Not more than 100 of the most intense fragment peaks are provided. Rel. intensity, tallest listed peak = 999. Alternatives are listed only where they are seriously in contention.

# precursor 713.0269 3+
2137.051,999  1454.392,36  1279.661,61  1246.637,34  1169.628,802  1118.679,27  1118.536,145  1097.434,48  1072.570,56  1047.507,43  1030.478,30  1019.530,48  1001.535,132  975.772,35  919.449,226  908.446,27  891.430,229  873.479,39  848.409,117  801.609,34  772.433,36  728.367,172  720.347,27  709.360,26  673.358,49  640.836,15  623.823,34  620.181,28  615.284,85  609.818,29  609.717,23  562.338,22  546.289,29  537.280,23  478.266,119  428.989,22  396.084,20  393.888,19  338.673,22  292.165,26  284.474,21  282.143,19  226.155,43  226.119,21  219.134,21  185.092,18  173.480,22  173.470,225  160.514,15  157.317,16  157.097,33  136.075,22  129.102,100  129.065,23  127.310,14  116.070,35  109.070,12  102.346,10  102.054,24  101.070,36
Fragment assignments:
101.070 → immonium Q
102.054 → immonium E
136.075 → immonium Y
219.134 → y2
609.818 → b10²⁺
615.284 → b5
623.823 → y11²⁺
709.360 → b12²⁺
720.347 → y6
728.367 → b6
848.409 → y7
891.430 → b7
919.449 → y8
1019.530 → b8
1030.478 → y9-NH3
1047.507 → y9
1118.536 → y10
1246.637 → y11
2137.051 → precursor
Ranked matches: {"DRNTQIYKAQAQTDRESL": "99%"}
Modifications: none
Monoisotopic mass: 2136.0560 Da
Precursor mass error: +1.4 ppm
Explained intensity: 50%
Source protein: HLA class I histocompatibility antigen, B alpha chain (HLA-B, P01889)
Residues: 85-102

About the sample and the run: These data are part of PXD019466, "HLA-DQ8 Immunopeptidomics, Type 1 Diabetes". Taxon: Homo sapiens. No enzymatic digestion preceded the measurement of these peptides. Tandem mass spectra were obtained on Orbitrap Fusion.